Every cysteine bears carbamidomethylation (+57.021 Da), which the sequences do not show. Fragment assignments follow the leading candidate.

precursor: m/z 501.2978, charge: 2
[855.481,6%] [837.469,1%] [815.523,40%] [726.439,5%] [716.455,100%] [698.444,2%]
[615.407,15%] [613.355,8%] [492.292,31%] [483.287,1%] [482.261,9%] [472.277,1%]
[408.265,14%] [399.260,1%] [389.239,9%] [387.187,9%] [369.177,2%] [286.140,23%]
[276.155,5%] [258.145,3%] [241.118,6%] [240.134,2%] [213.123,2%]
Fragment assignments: 716.455: y6 | 815.523: y7 | 492.292: parent-H2O(2+) | 286.140: b3 | 615.407: y5 | 408.265: y7(2+) | 387.187: b4 | 389.239: y3 | 482.261: b5-H2O | 613.355: b6 | 855.481: b8 | 726.439: b7 | 276.155: y2 | 258.145: a3 | 369.177: b4-H2O | 698.444: y6-H2O | 837.469: b8-H2O | 399.260: y7-H2O(2+)
Candidate peptides: {"DAVTLLLEK": "99%"}
Modifications: none
Calculated monoisotopic mass: 1000.5805 Da
Share of listed intensity explained: 96%
Backbone bonds with an ion: 6 of 8
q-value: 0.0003
Measured neutral mass: 1000.581 Da
Stretches of unproven order: D1-A2

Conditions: Organism(s): Salmonella enterica subsp. enterica serovar Typhimurium str. LT2. Recorded for this sample: strain: LT2; treatment: DSSO cross-linker. For digestion, trypsin was used. Spectra were acquired by CID fragmentation; the instrument was Orbitrap Fusion Lumos.